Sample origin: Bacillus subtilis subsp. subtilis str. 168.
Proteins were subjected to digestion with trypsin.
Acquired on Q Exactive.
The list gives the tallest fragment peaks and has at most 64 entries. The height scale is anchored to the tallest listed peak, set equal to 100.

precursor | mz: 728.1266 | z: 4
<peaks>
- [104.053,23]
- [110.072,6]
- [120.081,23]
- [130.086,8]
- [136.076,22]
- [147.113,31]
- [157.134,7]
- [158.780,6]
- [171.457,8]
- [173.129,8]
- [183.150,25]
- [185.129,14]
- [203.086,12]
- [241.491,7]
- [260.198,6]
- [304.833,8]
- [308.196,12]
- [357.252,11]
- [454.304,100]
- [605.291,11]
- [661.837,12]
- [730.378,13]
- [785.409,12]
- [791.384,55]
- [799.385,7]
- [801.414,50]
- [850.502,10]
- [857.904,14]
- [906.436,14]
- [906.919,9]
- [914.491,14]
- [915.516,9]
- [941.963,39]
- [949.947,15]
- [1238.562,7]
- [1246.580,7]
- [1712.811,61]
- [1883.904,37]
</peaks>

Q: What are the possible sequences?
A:
1. SGALRDMVQNHIMQMVALLAM(ox)EPPIK	99%

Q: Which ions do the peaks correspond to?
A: 147.113 -> y1 +K; 260.198 -> y2 +I; 357.252 -> y3 +P; 454.304 -> y4 +P; 730.378 -> y6 +M(ox)E; 801.414 -> y7 +A; 914.491 -> y8 +L; 605.291 -> b11++; 661.837 -> b12++ +I; 791.384 -> b14++ +MQ; 1712.811 -> b15 +M; 906.436 -> b16++ +V; 941.963 -> b17++ +A; 130.086 -> y1-NH3; 850.502 -> y8-CH4SO; 785.409 -> y14-H2O++; 157.134 -> int. AL-CO; 185.129 -> int. AL; 308.196 -> int. PPI; 104.053 -> imm(M); 110.072 -> imm(H)

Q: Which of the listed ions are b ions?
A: b11, b12, b14, b15, b16 and b17.

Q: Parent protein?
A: Glucose-6-phosphate 1-dehydrogenase (zwf, P54547), residues 231 to 256.

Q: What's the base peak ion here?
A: It is y4 at m/z 454.304: the last 4 residues (PPIK), charge 1+.